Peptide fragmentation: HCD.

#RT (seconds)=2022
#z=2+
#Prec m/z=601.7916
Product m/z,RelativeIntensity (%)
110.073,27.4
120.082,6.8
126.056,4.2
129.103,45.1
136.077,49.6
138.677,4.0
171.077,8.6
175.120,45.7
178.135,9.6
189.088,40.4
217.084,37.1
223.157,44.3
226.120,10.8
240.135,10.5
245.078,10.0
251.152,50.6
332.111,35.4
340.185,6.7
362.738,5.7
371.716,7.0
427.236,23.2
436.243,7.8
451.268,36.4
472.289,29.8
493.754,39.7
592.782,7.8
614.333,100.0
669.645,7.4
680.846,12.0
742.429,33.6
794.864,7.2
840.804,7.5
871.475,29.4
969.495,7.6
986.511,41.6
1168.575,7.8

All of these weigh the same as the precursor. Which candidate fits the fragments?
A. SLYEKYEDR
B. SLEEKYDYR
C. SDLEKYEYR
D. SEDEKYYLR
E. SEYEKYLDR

D, i.e. SEDEKYYLR. The number of matched b and y ions is 1 for A, 1 for B, 1 for C, 11 for D and 4 for E.

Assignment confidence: confident, 99%
Marked peaks: y_1 175.120; y_3 451.268; y_4 614.333; y_5 742.429; y_5++ 371.716; y_6 871.475; y_6++ 436.243; y_7 986.511; y_7++ 493.754; b_2 217.084; b_3 332.111; y_6-H2O++ 427.236; a_2 189.088; precursor-H2O++ 592.782; internal ED 245.078; imm. Y 136.077